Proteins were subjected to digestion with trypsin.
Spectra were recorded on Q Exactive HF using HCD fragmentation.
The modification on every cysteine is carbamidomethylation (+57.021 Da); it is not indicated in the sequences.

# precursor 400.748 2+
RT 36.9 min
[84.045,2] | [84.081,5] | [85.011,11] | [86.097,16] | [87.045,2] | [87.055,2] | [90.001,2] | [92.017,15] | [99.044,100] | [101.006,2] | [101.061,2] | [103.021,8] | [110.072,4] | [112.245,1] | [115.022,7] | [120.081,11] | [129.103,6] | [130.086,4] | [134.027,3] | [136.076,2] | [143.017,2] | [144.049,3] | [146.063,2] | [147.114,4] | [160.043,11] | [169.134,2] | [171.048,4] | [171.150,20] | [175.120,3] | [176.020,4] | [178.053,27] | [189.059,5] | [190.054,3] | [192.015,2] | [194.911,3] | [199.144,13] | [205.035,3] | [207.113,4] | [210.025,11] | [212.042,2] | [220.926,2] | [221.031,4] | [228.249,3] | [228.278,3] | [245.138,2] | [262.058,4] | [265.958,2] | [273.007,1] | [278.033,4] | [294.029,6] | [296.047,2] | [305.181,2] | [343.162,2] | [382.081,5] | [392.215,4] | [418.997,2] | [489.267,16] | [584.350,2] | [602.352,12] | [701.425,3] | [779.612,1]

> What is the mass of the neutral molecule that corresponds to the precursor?
Result 799.481 Da; calc: (m/z − 1.00728) × 2.

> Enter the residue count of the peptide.
Its length is 8 residues.

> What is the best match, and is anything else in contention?
VVLPSGTK (prob. 0.99)

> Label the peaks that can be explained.
* 171.150 = a2
* 489.267 = y5
* 86.097 = L/I immonium
* 199.144 = b2
* 602.352 = y6
* 129.103 = y1-H2O
* 84.081 = K-NH3 immonium
* 392.215 = y4
* 147.114 = y1
* 130.086 = y1-NH3
* 701.425 = y7
* 245.138 = y5^2
* 584.350 = y6-H2O
* 305.181 = y3
* 343.162 = int(PSGT)

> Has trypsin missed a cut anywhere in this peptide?
No.

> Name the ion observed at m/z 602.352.
m/z 602.352 is identified as y6, representing the last 6 residues (LPSGTK), charge 1+.

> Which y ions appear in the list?
y1, y3, y4, y5, y6 and y7.

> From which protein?
Trans-1,2-dihydrobenzene-1,2-diol dehydrogenase (LOC112459830, A0A6J1QH00, Temnothorax curvispinosus), residues 259 to 266 (shared; other genes: 1).